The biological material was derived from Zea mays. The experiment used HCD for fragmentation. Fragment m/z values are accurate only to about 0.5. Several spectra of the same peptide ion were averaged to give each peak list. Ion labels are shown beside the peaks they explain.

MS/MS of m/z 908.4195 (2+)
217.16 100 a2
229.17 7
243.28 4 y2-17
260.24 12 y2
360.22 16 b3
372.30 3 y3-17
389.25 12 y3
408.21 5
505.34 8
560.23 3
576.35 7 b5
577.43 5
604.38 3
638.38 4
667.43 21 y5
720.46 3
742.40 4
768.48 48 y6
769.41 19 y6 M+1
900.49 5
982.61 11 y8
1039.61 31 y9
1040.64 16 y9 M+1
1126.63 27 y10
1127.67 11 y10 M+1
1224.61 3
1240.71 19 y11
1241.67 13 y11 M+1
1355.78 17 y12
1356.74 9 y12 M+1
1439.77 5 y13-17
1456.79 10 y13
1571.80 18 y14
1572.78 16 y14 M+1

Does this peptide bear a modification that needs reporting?
None.

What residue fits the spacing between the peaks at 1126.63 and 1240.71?
They sit 114.08 apart, and that matches asparagine (N) (residue mass 114.04).

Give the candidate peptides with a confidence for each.
MIDTDNSGTITYDELK [99%]